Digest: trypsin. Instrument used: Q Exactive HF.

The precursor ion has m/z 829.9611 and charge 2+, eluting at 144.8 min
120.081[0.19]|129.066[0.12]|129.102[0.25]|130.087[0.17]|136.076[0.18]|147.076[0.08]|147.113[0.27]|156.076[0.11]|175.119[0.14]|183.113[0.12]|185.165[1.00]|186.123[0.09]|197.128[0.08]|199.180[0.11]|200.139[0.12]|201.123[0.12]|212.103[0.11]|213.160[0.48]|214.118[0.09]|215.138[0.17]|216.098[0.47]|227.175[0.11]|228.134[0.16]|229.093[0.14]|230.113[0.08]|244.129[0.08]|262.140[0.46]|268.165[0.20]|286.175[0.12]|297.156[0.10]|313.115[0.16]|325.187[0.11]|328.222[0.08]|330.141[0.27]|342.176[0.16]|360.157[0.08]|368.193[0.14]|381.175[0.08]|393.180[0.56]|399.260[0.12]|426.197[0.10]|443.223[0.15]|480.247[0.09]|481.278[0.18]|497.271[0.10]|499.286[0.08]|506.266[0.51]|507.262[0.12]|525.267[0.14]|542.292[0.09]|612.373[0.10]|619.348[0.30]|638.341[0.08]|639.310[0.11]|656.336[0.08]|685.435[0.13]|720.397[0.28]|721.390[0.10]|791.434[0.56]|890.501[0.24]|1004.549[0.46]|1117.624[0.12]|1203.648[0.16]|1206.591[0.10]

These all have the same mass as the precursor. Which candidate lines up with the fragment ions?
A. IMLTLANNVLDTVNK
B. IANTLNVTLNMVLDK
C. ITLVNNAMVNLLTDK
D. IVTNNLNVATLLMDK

It is D, IVTNNLNVATLLMDK. How many b and y ions does each candidate match? 1 for A, 2 for B, 5 for C and 12 for D.

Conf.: 99%
What each peak is:
147.11: y1
262.14: y2
393.18: y3
506.27: y4
619.35: y5
720.40: y6
791.43: y7
890.50: y8
1004.55: y9
1117.62: y10
213.16: b2
542.29: b5
129.10: y1-H2O
130.09: y1-NH3
244.13: y2-H2O
525.27: b5-NH3
185.17: a2
183.11: int. VT-H2O
186.12: int. NV-CO
197.13: int. TL-H2O
199.18: int. LL-CO
200.14: int. NL-CO
201.12: int. VT
214.12: int. NV
215.14: int. TL
216.10: int. TN
227.18: int. LL
228.13: int. NL
229.09: int. NN
268.17: int. ATL-H2O
286.18: int. ATL
328.22: int. TLL
330.14: int. TNN
342.18: int. NNL
360.16: int. LMD
399.26: int. ATLL
443.22: int. TNNL